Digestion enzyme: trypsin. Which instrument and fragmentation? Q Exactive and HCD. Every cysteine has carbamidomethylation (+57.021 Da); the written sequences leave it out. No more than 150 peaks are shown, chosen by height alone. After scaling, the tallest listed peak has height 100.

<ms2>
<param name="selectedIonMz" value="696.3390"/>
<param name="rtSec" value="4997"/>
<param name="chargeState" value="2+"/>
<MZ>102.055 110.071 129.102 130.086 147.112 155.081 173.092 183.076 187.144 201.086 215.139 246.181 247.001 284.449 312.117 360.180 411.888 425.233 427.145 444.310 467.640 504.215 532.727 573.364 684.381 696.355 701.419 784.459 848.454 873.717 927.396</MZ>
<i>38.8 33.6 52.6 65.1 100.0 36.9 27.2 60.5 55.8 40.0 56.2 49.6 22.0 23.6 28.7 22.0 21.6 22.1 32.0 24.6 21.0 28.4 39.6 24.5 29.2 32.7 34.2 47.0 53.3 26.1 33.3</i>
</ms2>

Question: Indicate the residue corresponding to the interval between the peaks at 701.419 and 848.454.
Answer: A residue mass of 147.035, that of methionine (M) with oxidation, matches the observed gap of 147.035.

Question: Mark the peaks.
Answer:
y1 +K: 147.112
y2 +V: 246.181
y5 +EVV: 573.364
y6 +Q: 701.419
y7 +M(ox): 848.454
b2 +EA: 201.086
y1-H2O: 129.102
y1-NH3: 130.086
y7-CH4SO: 784.459
b2-H2O: 183.076
b3-H2O: 312.117
b4-H2O: 427.145
a1: 102.055
a2: 173.092
internal VM(ox)QE: 504.215

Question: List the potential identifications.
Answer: EAEDVM(ox)QEVVVK (confidence 99%)

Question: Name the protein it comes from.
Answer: Uncharacterized protein (LOC112291350, A0A2K1JH71), residues 471 to 482; it is shared, with other genes numbering 2.

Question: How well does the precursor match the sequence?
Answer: Theoretical m/z 696.3398; mass error -1.1 ppm.